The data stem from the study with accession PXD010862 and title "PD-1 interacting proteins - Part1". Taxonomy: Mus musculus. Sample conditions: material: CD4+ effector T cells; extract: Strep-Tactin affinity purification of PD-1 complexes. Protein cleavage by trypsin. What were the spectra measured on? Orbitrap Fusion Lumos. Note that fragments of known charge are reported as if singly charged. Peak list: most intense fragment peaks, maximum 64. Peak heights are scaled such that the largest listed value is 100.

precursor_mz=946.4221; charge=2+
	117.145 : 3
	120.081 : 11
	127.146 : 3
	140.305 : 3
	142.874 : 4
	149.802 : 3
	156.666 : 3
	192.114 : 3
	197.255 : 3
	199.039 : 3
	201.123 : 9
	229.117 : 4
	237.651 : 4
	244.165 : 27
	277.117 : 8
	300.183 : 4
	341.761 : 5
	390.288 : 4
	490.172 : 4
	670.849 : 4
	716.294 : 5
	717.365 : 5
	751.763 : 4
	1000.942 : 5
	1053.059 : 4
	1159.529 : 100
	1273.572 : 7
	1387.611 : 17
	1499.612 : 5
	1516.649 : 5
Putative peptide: EVFENNPETDYFYPK
Chance of being right: 99%
Formula: C88H118N18O29 | Calculated monoisotopic mass: 1890.8312 Da | Precursor mass error: -0.8 ppm | Explained intensity: 75% | Protein: Vitamin K-dependent protein S (Pros1, Q08761) | Protein positions: 70-84 | Observed mass: 1890.830 Da | Residues the ladder does not order: E1-V2, P7-D10, Y11-Y13, P14-K15
Matched peaks:
y9+: 1159.53
y2+: 244.17
y11+: 1387.61
immonium F: 120.08
a2+: 201.12
int FE: 277.12
y10+: 1273.57
y12+: 1516.65
y12-NH3+: 1499.61
y5+: 717.37
b6-NH3+: 716.29
b2+: 229.12